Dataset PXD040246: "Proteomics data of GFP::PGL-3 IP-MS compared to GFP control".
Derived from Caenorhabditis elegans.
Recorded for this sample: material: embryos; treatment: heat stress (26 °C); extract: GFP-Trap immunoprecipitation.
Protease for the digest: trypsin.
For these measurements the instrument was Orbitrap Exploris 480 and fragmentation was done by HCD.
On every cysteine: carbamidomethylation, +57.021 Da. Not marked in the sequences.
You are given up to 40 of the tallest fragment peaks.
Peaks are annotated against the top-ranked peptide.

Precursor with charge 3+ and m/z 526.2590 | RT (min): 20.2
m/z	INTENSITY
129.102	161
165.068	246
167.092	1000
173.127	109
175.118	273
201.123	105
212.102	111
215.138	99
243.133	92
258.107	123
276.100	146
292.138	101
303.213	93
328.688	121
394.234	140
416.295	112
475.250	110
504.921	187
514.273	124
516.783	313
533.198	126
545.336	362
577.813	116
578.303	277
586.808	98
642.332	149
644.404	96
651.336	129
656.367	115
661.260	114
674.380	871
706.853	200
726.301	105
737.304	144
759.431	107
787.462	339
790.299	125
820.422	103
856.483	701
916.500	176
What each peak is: y1 (175.118) | y2 (303.213) | y3 (416.295) | y4 (545.336) | y5 (674.380) | y6 (787.462) | y6^2 (394.234) | y7 (916.500) | y9^2 (586.808) | y10^2 (651.336) | b2 (276.100) | b4 (533.198) | b5 (661.260) | b6 (790.299) | y5-18 (656.367) | y5-18^2 (328.688) | y8-17^2 (514.273) | y9-18^2 (577.813) | y9-17^2 (578.303) | y10-18^2 (642.332) | y11-17^2 (706.853) | b2-64 (212.102) | b6-64 (726.301) | parent-64^3 (504.921) | int(EI-28) (215.138) | int(EI) (243.133) | int(QE) (258.107)
Peptide matches:
* M[+15.9949]QEQQEIEELKR 99%
Modified residues: oxidation on M1 | Chemical formula: C64H109N19O25S | Precursor mass error: -0.7 ppm | Cleavages seen: 10 of 11 | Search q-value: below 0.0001 | From protein: RRM domain-containing protein (rbm-25, H2L2D0) | Protein positions: 404-415 | Neutral mass: 1575.755 Da | Stretches of unproven order: M1-Q2